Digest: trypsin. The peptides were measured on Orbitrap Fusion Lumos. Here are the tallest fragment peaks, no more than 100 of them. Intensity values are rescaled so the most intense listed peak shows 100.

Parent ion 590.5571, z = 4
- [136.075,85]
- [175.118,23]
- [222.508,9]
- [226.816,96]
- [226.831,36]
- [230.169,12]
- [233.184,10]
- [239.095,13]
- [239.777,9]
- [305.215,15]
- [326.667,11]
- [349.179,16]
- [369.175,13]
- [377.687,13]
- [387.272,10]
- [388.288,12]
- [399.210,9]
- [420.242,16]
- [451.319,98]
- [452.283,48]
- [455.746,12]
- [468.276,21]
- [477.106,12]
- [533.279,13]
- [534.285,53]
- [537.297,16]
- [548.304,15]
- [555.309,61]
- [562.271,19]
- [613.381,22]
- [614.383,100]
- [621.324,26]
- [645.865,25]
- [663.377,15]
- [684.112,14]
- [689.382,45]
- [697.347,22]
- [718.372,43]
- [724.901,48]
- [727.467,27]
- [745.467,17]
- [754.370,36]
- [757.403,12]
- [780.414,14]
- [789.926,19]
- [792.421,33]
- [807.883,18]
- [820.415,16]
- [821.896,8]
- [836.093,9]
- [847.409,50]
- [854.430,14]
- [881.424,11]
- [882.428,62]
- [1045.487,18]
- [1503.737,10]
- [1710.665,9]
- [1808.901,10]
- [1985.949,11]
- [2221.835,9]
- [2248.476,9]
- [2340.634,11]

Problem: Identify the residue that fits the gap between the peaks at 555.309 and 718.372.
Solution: Spacing 163.063 -> tyrosine (Y), residue mass 163.063.

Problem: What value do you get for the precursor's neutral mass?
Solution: Taking the proton mass 1.00728 off the m/z and then multiplying by 4 gives 2358.199 Da.

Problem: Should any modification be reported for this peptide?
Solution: Yes; a TMTpro tag on the N-terminus and oxidation on M8.

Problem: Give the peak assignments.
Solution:
175.118 → y1
387.272 → y3
455.746 → y7^2
621.324 → y10^2
468.276 → b1
555.309 → b2
718.372 → b3
847.409 → b4
537.297 → b2-H2O
136.075 → immonium Y
305.215 → cleaved tag

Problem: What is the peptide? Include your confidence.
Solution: (tmtpro)-YSYEASLM(ox)ALHDRDVIR
Confidence: 99%
Competing matches: none

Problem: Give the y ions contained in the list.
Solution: y1, y3, y7 and y10.

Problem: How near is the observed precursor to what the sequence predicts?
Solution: The mass error is +1.3 ppm, as the calculated m/z is 590.5563.